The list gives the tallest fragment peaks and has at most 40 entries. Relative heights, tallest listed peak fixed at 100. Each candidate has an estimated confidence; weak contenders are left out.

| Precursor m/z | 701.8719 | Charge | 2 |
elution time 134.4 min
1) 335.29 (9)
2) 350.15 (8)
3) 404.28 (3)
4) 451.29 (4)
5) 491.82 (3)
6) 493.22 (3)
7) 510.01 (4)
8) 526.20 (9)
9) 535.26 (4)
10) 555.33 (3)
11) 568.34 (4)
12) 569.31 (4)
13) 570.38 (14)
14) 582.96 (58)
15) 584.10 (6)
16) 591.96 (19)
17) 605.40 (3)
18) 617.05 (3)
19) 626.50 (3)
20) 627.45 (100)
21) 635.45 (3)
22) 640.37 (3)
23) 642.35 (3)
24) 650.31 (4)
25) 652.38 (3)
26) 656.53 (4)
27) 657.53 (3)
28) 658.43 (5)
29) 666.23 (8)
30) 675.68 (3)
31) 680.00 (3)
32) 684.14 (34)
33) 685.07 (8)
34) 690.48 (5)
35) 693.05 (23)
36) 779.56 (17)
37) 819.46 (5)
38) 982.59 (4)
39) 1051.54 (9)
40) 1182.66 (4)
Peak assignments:
* 404.28 = b1
* 605.40 = a4
* 693.05 = precursor-H2O++
* 819.46 = b5
* 982.59 = b6
* 1051.54 = b7-H2O
* 1182.66 = b8
Leading candidate: [TMTpro]-VAGTWYSLAM
ID confidence: highly likely
Mods: a TMTpro tag on the N-terminus; Elemental formula: C59[13C]7H100N12[15N]2O17S; Calculated mass: 1401.7287 Da; Mass error: +0.4 ppm; Explained intensity: 12%; Protein: Beta-lactoglobulin (LGB, P02754); Residues: 31-40; Organism: Bos taurus

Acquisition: The origin of the sample is Homo sapiens. The study asks which host proteins associate with Zika virus subgenomic flaviviral RNA (sfRNA) during infection. HEK293 cells expressing a BoxB-tagged sfRNA or a control RNA motif together with the BASU biotin ligase were infected with Zika virus or mock-infected, and biotinylated proteins were captured on streptavidin and quantified by isobaric-labelled LC-MS/MS. Recorded for this sample: strain: HEK293; material: streptavidin pulldown of cell lysate; extract: biotinylated proteins (BASU proximity labelling, streptavidin enrichment); mixed conditions: ZIKV sfRNA-BoxB or control RNA motif, Zika virus or mock infection. The proteins had been digested by trypsin. Spectra were acquired by CID fragmentation; the instrument was Q Exactive HF. MS2 resolution: low (0.5 m/z tolerance).